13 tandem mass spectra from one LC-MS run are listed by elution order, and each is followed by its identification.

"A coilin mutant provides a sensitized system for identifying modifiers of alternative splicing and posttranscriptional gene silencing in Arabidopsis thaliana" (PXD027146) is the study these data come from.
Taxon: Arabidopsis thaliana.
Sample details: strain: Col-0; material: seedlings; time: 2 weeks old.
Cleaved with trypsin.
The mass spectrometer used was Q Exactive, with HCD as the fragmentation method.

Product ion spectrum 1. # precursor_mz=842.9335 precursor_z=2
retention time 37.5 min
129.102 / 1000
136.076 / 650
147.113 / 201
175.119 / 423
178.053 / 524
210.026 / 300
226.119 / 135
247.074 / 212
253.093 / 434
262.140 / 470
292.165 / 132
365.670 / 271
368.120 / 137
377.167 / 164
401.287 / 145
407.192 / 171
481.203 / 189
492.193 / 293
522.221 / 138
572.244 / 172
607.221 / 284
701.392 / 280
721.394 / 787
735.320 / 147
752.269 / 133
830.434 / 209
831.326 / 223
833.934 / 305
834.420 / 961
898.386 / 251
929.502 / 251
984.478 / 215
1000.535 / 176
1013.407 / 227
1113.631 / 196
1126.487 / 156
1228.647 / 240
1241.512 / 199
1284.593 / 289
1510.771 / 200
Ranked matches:
#1 NEGRDLAVEGNEIIR: 99%
Fragment ions:
175.12	y1+
401.29	y3+
701.39	y6+
830.43	y7+
929.50	y8+
1000.54	y9+
1113.63	y10+
1228.65	y11+
721.39	y13++
572.24	b5+
984.48	b9+
1284.59	b12+
1510.77	b14+
833.93	prec-H2O++
834.42	prec-NH3++

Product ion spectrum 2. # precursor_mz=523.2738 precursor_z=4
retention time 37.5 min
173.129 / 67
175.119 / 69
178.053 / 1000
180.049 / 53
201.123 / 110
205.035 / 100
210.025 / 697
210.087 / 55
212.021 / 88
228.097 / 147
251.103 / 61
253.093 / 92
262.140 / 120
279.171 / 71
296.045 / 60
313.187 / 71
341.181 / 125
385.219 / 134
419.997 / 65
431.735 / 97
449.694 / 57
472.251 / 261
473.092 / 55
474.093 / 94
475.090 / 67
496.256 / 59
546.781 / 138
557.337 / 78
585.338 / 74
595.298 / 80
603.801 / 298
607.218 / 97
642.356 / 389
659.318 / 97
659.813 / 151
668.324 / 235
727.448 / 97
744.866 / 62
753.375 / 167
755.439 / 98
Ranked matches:
#1 RLDSIGLENTEANRQAFR: 99%
Fragment ions:
175.12	y1+
431.74	y7++
496.26	y8++
546.78	y9++
603.80	y10++
668.32	y11++
753.38	y13++
385.22	b3+
472.25	b4+
585.34	b5+
642.36	b6+
755.44	b7+
659.32	y11-H2O++
659.81	y11-NH3++
744.87	y13-NH3++
557.34	a5+
727.45	a7+
173.13	internal-SI-CO
201.12	internal-SI

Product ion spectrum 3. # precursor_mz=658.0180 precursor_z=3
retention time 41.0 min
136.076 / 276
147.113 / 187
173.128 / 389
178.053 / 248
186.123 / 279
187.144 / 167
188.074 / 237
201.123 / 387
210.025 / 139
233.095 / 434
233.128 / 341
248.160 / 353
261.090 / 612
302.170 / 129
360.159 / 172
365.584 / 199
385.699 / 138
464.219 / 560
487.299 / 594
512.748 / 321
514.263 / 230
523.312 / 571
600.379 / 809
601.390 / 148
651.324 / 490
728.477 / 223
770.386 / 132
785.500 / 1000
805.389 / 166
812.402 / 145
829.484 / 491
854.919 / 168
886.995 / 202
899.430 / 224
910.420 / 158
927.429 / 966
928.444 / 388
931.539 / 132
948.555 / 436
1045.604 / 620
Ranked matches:
#1 DLERHFEPYGKIVNVR: 99%
Fragment ions:
487.30	y4+
600.38	y5+
728.48	y6+
785.50	y7+
948.56	y8+
1045.60	y9+
523.31	y9++
514.26	b4+
651.32	b5+
927.43	b7+
464.22	b7++
512.75	b8++
931.54	y8-NH3+
910.42	b7-NH3+
201.12	a2+
186.12	internal-GK
136.08	immonium Y

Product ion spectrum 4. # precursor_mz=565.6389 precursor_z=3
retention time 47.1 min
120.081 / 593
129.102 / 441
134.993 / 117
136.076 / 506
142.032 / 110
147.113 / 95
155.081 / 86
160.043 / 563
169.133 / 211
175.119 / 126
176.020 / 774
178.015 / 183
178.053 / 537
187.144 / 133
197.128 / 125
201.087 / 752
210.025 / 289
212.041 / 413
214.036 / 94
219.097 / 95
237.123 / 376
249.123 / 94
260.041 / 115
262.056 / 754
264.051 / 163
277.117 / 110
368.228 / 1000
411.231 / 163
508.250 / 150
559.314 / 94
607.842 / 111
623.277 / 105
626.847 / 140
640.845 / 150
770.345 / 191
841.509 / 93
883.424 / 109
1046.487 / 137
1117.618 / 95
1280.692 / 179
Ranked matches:
#1 KLTGKDVVFEYPVEA: 90%
Fragment ions:
219.10	y2+
841.51	b8+
1117.62	b10+
559.31	b10++
1280.69	b11+
640.85	b11++
201.09	y2-H2O+
120.08	immonium F
136.08	immonium Y

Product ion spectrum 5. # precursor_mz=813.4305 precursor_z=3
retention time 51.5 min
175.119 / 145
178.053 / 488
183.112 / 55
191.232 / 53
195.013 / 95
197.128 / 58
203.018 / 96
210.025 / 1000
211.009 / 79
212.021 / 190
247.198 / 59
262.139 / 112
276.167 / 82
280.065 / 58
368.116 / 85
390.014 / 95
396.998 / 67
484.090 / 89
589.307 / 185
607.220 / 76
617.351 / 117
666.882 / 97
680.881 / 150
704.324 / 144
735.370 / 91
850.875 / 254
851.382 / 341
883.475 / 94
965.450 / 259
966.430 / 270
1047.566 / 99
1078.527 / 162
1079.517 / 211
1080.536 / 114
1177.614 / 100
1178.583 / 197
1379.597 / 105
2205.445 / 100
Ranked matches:
#1 SSSGLRPSKTLFVINFDAQNTR: 90%
Fragment ions:
175.12	y1+
276.17	y2+
589.31	y5+
704.32	y6+
965.45	y8+
1078.53	y9+
1177.61	y10+
680.88	b13++
883.48	b9-NH3+

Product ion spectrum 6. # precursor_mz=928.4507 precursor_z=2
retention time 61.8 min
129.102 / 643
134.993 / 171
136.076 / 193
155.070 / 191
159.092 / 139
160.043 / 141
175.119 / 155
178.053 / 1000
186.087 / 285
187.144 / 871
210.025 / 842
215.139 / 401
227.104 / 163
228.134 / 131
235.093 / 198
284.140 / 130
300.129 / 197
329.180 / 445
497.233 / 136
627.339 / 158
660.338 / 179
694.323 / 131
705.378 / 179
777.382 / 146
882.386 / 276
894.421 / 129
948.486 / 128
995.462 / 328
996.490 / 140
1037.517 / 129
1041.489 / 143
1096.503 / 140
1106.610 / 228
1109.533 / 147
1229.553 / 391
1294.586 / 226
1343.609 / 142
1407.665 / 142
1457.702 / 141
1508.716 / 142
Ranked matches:
#1 TINANIGMFGTMKEITD: 90%
Fragment ions:
235.09	y2+
894.42	y8+
1041.49	y9+
1229.55	y11+
215.14	b2+
329.18	b3+
627.34	b6+
1508.72	b14+
497.23	b5-NH3+
187.14	a2+
300.13	internal-NAN

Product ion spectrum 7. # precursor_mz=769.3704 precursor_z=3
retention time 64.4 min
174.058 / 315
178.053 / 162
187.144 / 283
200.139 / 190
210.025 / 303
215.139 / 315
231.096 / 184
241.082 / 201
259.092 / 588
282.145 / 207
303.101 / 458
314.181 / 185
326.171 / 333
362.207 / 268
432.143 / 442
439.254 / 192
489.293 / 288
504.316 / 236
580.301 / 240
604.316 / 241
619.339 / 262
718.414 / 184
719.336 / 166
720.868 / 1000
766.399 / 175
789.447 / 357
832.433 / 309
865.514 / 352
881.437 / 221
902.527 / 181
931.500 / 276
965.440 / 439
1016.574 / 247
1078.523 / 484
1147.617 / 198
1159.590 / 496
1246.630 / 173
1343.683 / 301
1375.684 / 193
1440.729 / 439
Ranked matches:
#1 [Acetyl]-MEEITEGVNNMNLAVDTQKK: 99%
Fragment ions:
504.32	y4+
619.34	y5+
718.41	y6+
789.45	y7+
902.53	y8+
1016.57	y9+
1147.62	y10+
1375.68	y12+
766.40	y14++
881.44	y16++
174.06	b1+
303.10	b2+
432.14	b3+
Likely also present: AKNPLDLLPPSPMVLDDWKR (3+), giving b2+ 200.14, b3+ 314.18, y3+ 489.29, y4+ 604.32, y6+ 832.43, b8+ 865.51, y7+ 931.50, y9+ 1159.59, y10+ 1246.63, y11+ 1343.68, y12+ 1440.73

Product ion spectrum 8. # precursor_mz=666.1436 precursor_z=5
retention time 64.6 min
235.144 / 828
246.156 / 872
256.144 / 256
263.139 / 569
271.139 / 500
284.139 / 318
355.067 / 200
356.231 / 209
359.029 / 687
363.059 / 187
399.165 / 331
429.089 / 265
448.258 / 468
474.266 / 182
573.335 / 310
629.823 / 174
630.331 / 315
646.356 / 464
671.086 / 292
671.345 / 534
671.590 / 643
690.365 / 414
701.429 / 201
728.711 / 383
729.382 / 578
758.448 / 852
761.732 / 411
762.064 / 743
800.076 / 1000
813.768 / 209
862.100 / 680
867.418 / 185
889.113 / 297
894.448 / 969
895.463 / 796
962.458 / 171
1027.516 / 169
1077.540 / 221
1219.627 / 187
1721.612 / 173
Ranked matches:
#1 VYVGNLPWDVDNGRLEQLFSEHGKVVEAR: 99%
Fragment ions:
246.16	y2+
474.27	y4+
573.34	y5+
701.43	y6+
758.45	y7+
448.26	y8++
629.82	y11++
690.37	y18+++
728.71	y19+++
761.73	y20+++
800.08	y21+++
862.10	y22+++
894.45	y23+++
263.14	b2+
646.36	b6+
235.14	a2+
256.14	internal-PW-CO
271.14	internal-VGN
284.14	internal-PW
399.17	internal-PWD
762.06	y20+++ 13C

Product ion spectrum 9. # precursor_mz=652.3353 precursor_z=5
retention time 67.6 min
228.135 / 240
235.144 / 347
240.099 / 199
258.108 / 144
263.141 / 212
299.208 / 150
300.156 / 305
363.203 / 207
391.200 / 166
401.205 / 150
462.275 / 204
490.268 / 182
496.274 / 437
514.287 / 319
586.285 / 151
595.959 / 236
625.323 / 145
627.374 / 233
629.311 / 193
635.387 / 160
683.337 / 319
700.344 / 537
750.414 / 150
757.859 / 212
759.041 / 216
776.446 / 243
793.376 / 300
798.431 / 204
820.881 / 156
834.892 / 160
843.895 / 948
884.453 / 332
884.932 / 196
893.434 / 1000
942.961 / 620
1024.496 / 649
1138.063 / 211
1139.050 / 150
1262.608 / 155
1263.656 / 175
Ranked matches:
#1 TILDAIEQVGGIYVVTADHGNAEDMVKRDK: 90%
Fragment ions:
776.45	y6+
1262.61	y11+
700.34	y12++
757.86	y13++
793.38	y14++
843.90	y15++
893.43	y16++
595.96	y16+++
942.96	y17++
1024.50	y18++
683.34	y18+++
1138.06	y21++
759.04	y21+++
514.29	b5+
627.37	b6+
834.89	y15-H2O++
884.93	y16-NH3++
496.27	b5-H2O+
228.14	internal-QV
235.14	internal-YV-CO
240.10	internal-EQ-H2O
258.11	internal-EQ
263.14	internal-YV
300.16	internal-LDA
391.20	internal-GGIY

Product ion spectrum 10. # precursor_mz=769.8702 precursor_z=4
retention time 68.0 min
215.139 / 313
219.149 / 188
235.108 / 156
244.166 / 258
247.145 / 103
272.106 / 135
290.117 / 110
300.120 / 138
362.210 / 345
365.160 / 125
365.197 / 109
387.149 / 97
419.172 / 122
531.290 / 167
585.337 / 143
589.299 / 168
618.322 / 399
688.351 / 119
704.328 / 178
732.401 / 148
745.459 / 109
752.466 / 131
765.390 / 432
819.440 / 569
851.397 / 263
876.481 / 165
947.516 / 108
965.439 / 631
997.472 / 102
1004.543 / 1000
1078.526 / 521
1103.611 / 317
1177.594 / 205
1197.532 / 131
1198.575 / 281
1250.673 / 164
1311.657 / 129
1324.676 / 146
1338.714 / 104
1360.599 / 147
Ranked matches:
#1 SGYFNEKLEEYVEIPSDSGISFNVQPK: 90%
Fragment ions:
244.17	y2+
585.34	y5+
732.40	y6+
819.44	y7+
688.35	y13++
1311.66	y23++
1197.53	b10+
1360.60	b11+
851.40	b14++
290.12	b3-H2O+
300.12	internal-PSD
387.15	internal-PSDS

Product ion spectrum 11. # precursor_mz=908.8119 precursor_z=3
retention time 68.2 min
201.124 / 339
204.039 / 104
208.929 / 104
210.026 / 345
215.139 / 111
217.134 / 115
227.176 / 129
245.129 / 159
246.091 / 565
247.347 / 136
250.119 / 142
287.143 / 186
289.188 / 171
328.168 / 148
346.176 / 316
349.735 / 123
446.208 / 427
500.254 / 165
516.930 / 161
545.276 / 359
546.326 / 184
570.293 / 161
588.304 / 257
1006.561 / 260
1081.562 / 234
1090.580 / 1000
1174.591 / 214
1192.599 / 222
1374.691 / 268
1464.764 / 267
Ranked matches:
#1 SLMNVPFTLEKSELEAEFIKEAAK: 90%
Fragment ions:
289.19	y3+
546.33	y5+
1006.56	y9+
1464.76	y13+
1090.58	y19++
201.12	b2+
446.21	b4+
545.28	b5+
215.14	internal-TL
217.13	internal-PF-CO
245.13	internal-PF
246.09	internal-MN
328.17	internal-PFT-H2O
346.18	internal-PFT
588.30	internal-PFTLE

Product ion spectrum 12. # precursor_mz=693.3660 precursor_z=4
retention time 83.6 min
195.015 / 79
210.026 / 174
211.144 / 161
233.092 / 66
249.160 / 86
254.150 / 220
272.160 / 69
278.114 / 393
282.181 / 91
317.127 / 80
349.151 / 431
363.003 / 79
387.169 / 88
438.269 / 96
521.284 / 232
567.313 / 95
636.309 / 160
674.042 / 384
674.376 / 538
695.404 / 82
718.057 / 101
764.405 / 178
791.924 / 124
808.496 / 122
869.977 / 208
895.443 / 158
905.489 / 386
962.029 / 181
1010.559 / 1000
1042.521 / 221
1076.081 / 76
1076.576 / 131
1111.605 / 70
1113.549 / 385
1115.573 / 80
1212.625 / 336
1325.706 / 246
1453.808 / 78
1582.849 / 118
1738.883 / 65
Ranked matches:
#1 ASIYNAMPLAGVEKLVAFMKDFQAR: 99%
Fragment ions:
521.28	y4+
636.31	y5+
764.41	y6+
895.44	y7+
1042.52	y8+
1113.55	y9+
1212.63	y10+
1325.71	y11+
1453.81	y12+
1582.85	y13+
791.92	y13++
869.98	y15++
905.49	y16++
962.03	y17++
1010.56	y18++
674.04	y18+++
1076.08	y19++
1111.61	y20++
272.16	b3+
254.15	b3-H2O+
211.14	internal-PL
278.11	internal-YN
282.18	internal-PLA
317.13	internal-NAM
349.15	internal-YNA
438.27	internal-PLAGV
567.31	internal-PLAGVE
674.38	y18+++ 13C
1076.58	y19++ 13C

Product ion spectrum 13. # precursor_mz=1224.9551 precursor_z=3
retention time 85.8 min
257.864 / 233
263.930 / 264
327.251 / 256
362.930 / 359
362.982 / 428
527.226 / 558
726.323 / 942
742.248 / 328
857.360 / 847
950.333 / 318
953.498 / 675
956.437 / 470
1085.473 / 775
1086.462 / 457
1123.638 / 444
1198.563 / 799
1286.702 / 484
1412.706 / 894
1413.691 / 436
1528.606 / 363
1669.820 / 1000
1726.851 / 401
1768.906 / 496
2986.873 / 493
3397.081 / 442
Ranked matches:
#1 AVGESVEKPLLYYNNNIVGTVTLLEVMAQYGC[Carbamidomethyl]K: 90%
Fragment ions:
527.23	y4+
726.32	y6+
857.36	y7+
956.44	y8+
1085.47	y9+
1198.56	y10+
1412.71	y12+
1669.82	y15+
1768.91	y16+
1123.64	b11+
1286.70	b12+